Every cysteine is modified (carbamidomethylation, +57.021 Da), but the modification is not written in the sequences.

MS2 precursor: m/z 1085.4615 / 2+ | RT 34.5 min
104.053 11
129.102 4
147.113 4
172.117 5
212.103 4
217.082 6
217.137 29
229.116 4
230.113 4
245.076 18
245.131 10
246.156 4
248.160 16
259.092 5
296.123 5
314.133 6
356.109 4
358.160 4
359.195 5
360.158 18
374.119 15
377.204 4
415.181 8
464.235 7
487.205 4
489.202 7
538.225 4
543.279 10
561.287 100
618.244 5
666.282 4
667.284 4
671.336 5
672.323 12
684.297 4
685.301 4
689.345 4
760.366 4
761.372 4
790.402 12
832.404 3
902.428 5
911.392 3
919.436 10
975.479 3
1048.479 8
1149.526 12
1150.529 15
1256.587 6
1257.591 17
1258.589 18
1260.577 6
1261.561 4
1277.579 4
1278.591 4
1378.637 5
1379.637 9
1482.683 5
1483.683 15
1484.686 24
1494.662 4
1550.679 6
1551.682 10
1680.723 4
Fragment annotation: none made
Peptide call: no reliable match
Precursor neutral mass: 2168.908 Da

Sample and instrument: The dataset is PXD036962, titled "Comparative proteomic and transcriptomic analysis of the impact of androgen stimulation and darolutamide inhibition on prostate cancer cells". The sample material stems from Homo sapiens. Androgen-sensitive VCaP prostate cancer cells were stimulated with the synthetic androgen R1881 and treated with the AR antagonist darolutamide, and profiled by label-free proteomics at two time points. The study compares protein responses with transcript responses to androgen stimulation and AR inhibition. Experimental condition: strain: VCaP; material: prostate cancer cell line. Proteolysis was carried out with trypsin. Run on Q Exactive Plus, fragmented with HCD.